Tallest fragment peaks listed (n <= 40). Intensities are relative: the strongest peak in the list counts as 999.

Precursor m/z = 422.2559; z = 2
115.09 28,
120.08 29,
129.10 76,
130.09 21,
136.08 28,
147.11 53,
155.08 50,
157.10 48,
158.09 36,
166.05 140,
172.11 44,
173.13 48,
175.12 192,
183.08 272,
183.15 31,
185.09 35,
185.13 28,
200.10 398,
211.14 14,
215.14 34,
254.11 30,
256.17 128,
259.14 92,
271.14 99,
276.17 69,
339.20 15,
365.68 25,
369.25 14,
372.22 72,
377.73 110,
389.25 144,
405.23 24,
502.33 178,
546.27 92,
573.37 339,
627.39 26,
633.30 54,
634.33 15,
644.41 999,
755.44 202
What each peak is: 175.12 = y1+ +R, 276.17 = y2+ +T, 389.25 = y3+ +L, 502.33 = y4+ +L, 573.37 = y5+ +A, 644.41 = y6+ +A, 200.10 = b2+ +AQ, 271.14 = b3+ +A, 158.09 = y1-NH3+, 259.14 = y2-NH3+, 372.22 = y3-NH3+, 755.44 = y7-NH3+, 377.73 = y7-H2O++, 183.08 = b2-NH3+, 254.11 = b3-NH3+, 172.11 = a2+, 185.13 = internal AL, 215.14 = internal LT, 256.17 = internal AAL, 369.25 = internal AALL
Suggested sequence: AQAALLTR
Conf.: 0.99
Close rivals: none
Precursor mass error: -0.2 ppm
Bonds covered: 6 of 7
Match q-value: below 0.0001
Species: Solanum lycopersicum

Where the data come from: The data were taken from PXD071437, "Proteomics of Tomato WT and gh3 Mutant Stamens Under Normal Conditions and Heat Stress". The sample derives from Solanum lycopersicum. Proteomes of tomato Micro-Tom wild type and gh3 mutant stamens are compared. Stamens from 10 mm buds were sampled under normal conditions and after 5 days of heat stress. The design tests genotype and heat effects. Recorded for this sample: strain: Micro-Tom; material: stamens from 10 mm floral buds. The enzyme used for digestion was trypsin. MS/MS acquired on Q Exactive.